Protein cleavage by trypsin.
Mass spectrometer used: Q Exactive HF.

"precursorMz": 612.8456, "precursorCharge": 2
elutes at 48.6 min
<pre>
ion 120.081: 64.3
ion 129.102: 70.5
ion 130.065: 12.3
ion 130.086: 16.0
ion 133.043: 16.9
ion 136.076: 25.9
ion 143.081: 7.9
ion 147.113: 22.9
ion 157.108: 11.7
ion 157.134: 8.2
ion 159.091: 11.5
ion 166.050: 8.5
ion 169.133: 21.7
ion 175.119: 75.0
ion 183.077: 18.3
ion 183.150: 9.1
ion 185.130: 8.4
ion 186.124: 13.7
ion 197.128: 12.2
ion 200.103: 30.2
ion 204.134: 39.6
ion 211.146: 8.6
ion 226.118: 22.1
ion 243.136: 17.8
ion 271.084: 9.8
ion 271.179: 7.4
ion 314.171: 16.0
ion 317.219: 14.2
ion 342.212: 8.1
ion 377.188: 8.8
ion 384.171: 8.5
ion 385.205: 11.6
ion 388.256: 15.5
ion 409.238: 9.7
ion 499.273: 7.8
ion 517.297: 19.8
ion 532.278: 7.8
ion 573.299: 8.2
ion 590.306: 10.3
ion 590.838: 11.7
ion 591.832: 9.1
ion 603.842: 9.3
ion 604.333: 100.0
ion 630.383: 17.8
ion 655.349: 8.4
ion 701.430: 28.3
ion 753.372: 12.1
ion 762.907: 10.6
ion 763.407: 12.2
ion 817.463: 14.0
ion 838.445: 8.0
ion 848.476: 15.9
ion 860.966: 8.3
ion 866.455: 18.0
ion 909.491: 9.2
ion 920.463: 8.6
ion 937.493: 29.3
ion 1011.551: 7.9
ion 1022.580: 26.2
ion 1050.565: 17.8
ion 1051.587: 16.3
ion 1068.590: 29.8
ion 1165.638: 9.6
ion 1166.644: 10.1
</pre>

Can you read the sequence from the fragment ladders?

The neutral mass is 1223.677 Da for the 2+ precursor at m/z 612.8456.

The y ladder begins at 19.018 (water plus a proton) and is read from the C-terminus:
y1 175.119: +156.101 = R
y 1011.551: +836.432 = a gap, left open
y 1068.590: +57.039 = G
Spacing between the final y ion and MH+: 156.09 = R

b series, N-terminal end first, starting from the mass of a proton (1.007):
b 590.306: +589.299 = a gap, left open
b 753.372: +163.066 = Y
b 866.455: +113.083 = L/I
b 937.493: +71.038 = A
b 1050.565: +113.072 = L/I
Step from the last b ion to MH+ less water: 156.11 = R

The complement of y 1011.551 lies 376.17 from b 590.306: a gap, left open

What the steps support is RG{376.17}YLALR; they leave the rest open. L stands for leucine or isoleucine, which have the same mass.

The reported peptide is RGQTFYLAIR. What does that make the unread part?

376.17 = QTF (calculated 376.175)
The peptide's calculated mass is 1223.677 Da.

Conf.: high
Fragment ions: [(604.33, "precursor-NH3²⁺"), (175.12, "y_1"), (120.08, "immonium F"), (1068.59, "y_9"), (937.49, "b_8"), (1022.58, "a_9"), (136.08, "immonium Y"), (866.46, "b_7"), (1050.57, "b_9"), (753.37, "b_6"), (157.11, "y_1-H2O"), (590.31, "b_5"), (603.84, "precursor-H2O²⁺"), (909.49, "a_8"), (377.19, "b_6²⁺"), (920.46, "b_8-NH3"), (342.21, "y_3-NH3"), (1011.55, "y_8"), (271.18, "y_2-NH3")]